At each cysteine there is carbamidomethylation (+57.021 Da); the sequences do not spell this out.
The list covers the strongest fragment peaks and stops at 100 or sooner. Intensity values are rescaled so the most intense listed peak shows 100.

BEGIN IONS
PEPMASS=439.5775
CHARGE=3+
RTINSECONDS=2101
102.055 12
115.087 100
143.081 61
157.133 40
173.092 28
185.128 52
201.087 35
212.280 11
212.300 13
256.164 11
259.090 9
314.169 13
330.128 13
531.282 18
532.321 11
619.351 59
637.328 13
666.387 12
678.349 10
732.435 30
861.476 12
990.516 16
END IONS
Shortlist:
  AALAEELSTQRK (0.99)
Modified residues: none
Bond coverage: 7 of 11
Neutral mass: 1315.711 Da
Stretches of unproven order: T9-K12
Explained peaks: 102.055 [immonium E], 115.087 [a2], 143.081 [b2], 157.133 [internal AL-CO], 173.092 [internal AE-CO], 185.128 [internal AL], 201.087 [internal AE], 256.164 [b3], 259.090 [internal EE], 314.169 [internal LAE], 330.128 [internal AEE], 531.282 [y9++], 532.321 [y4], 619.351 [y5], 732.435 [y6], 861.476 [y7], 990.516 [y8]

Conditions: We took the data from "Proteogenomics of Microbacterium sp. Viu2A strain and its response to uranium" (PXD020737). Sampled organism(s): Microbacterium sp. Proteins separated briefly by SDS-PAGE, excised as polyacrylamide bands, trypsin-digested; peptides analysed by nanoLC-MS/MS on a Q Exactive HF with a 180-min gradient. Sample details: strain: Viu2A. Peptides were generated by digestion with trypsin. The data come from Q Exactive HF.